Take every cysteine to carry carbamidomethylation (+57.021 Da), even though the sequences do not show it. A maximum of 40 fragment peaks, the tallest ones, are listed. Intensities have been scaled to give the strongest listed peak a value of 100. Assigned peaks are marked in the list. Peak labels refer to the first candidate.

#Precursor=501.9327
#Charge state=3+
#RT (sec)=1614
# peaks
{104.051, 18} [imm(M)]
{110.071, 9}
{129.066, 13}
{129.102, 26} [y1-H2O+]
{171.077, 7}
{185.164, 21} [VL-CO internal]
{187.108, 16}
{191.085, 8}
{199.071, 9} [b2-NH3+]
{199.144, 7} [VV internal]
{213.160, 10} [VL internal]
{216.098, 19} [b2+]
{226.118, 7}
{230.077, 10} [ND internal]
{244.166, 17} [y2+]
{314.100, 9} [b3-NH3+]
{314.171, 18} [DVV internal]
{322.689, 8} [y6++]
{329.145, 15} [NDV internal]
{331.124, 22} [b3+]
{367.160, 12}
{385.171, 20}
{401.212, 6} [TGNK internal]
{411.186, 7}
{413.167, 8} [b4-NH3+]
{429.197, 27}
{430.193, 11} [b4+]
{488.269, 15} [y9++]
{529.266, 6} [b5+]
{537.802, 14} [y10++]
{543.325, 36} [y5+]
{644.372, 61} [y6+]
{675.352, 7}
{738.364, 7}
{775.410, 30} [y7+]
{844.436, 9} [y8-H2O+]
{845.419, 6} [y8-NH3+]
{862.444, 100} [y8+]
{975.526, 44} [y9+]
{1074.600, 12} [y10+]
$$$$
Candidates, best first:
- TNDVVLSMTGNKPK, 99%
Mods: none
Chemical formula: C63H110N18O22S
Matched intensity: 80%
Precursor neutral mass: 1502.776 Da
Order taken from the database: T1-N2, G10-K12, P13-K14

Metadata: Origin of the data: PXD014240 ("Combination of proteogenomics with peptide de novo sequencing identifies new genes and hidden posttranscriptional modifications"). Species of origin: Sordaria macrospora. Experimental condition: strain: R19027 (wild type); genotype: wild type; genome: PRJNA391581; material: mycelium; time: 7 days; medium: BMM liquid medium; method: trypsin digestion, pH 8. Cleaved with trypsin.